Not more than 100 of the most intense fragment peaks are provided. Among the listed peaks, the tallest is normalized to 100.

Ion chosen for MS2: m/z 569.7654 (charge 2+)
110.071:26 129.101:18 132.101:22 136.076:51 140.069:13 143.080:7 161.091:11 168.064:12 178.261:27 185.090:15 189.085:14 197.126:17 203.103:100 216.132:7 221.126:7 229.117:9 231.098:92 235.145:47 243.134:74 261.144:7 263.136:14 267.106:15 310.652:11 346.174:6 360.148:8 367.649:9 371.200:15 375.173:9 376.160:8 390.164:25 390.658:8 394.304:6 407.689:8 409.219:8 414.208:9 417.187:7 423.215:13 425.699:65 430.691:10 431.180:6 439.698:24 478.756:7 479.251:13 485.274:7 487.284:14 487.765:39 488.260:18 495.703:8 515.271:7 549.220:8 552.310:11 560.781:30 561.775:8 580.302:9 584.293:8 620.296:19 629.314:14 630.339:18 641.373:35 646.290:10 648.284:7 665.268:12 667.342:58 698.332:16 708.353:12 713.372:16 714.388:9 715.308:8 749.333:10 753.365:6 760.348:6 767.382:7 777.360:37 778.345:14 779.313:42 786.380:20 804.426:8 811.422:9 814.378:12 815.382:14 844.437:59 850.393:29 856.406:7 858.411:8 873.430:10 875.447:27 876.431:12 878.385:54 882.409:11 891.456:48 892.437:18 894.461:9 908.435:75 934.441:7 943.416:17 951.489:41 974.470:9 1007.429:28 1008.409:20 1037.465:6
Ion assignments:
y(1) +L	132.101
y(2) +E	261.144
y(7)	908.435
y(8) +E	1037.465
b(2) +TE	231.098
b(5) +MM[Oxidation]R	665.268
b(6) +N	779.313
b(6)²⁺	390.164
b(7) +V	878.385
b(7)²⁺	439.698
b(8) +E	1007.429
y(2)-H2O	243.134
y(7)-CH4SO	844.437
b(7)-H2O²⁺	430.691
b(7)-NH3²⁺	431.180
b(8)-NH3²⁺	495.703
a(2)	203.103
a(7)	850.393
Proposed sequence: TEMM[Oxidation]RNVEL (prob. 0.75); or TEM[Oxidation]MRNVEL (prob. 0.25)
Source protein: Exocyst complex component 3 (EXOC3, O60645)

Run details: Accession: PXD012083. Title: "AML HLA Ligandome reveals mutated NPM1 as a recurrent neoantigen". The sample comes from Homo sapiens. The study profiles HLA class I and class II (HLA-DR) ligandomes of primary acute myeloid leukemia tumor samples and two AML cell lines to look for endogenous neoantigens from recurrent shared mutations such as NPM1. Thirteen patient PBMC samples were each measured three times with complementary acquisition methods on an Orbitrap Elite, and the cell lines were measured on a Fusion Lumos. Enzyme field: none; sample not digested. Spectra were acquired by HCD fragmentation.